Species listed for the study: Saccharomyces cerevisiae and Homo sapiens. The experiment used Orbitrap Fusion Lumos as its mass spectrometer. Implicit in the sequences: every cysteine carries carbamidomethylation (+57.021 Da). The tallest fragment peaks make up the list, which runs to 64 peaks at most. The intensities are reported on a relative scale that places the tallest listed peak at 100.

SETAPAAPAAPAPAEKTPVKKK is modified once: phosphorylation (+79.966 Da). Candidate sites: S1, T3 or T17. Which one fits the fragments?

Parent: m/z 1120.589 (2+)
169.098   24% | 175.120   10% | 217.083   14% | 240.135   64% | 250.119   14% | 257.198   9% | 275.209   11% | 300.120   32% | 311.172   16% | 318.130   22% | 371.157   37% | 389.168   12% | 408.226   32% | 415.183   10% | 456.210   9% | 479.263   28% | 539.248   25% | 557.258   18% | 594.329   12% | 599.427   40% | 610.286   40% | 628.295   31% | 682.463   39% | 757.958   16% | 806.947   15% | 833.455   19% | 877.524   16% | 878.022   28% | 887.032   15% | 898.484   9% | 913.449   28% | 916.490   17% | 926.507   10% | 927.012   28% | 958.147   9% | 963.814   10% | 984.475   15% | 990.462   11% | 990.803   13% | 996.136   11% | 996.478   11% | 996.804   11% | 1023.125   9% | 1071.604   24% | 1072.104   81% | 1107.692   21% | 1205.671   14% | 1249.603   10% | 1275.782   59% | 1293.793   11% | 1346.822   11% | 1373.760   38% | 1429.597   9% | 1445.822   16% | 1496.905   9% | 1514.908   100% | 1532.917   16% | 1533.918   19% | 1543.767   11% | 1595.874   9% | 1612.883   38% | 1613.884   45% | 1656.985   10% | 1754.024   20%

The modification is on T17: SETAPAAPAAPAPAEKT[Phospho]PVKKK. b7 at 628.295, y12 at 1373.760 and y15 at 1612.883 can be matched with the modification on T17, but not with it on T3. The signal assigned to b7 at 628.295, y12 at 1373.760 and y15 at 1612.883 is compatible with T17 and not with S1.

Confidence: 0.99
Peak annotations: 275.209 is y2 +KK, 599.427 is y5 +PVK, 1205.671 is y10, 1373.760 is y12 +PA, 1612.883 is y15 +PAA, 806.947 is y15++, 926.507 is y18++ +PAA, 217.083 is b2 +SE, 318.130 is b3 +T, 389.168 is b4 +A, 557.258 is b6 +PA, 628.295 is b7 +A, 257.198 is y2-H2O, 682.463 is y6-H3PO4, 1107.692 is y10-H3PO4, 1275.782 is y12-H3PO4, 1346.822 is y13-H3PO4, 1514.908 is y15-H3PO4, 1595.874 is y15-NH3, 757.958 is y15-H3PO4++, 833.455 is y16-H2O++, 1656.985 is y17-H3PO4, 1754.024 is y18-H3PO4, 877.524 is y18-H3PO4++, 300.120 is b3-H2O, 371.157 is b4-H2O, 539.248 is b6-H2O, 610.286 is b7-H2O, 1543.767 is b17-H3PO4, 1071.604 is precursor-H3PO4++, 169.098 is int. AP, 240.135 is int. APA, 311.172 is int. APAA, 408.226 is int. PAAPA, 479.263 is int. PAAPAA, 594.329 is int. PAPAEK, 878.022 is y18-H3PO4++ isotope, 1613.884 is y15 isotope